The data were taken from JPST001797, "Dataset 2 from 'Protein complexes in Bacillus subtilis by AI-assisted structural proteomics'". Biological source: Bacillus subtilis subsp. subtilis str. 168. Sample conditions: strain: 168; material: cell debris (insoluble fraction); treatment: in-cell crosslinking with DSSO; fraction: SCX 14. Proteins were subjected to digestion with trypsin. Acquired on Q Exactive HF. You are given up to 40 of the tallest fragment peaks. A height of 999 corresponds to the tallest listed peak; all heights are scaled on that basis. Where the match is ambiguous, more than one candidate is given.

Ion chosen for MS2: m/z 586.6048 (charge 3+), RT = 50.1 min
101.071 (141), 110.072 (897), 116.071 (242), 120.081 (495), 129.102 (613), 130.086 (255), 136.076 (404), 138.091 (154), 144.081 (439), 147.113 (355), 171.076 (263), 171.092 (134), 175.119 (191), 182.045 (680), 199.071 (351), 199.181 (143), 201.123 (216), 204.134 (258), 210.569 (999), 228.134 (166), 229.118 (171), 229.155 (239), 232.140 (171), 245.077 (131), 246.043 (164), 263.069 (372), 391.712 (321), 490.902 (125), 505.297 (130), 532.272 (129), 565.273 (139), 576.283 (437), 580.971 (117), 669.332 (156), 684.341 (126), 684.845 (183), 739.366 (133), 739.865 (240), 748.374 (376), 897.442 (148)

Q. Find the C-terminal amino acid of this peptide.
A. Lysine, symbol K.

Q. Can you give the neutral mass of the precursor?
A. That works out to 1756.793 Da: (m/z − 1.00728) × 3.

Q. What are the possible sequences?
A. DM(ox)QDELLDLHDNVGK 0.99

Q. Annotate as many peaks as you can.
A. imm(H) at 110.07; y1-H2O+ at 129.10; y13++ at 748.37; b2+ at 263.07; y1+ at 147.11; b2-CH4SO+ at 199.07; y7++ at 391.71; y2+ at 204.13; y1-NH3+ at 130.09; y13-NH3++ at 739.87; y12++ M+1 at 684.85; y6+ at 669.33; y8+ at 897.44; imm(Q) at 101.07; p-CH4SO+++ at 565.27; y13-H2O++ at 739.37; y5+ at 532.27; y12++ at 684.34

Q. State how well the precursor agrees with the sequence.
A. The m/z calculates to 586.6052, so the error is -0.7 ppm.

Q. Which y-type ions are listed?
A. y1, y2, y5, y6, y7, y8, y12 and y13.

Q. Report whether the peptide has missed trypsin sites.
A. Count: 0.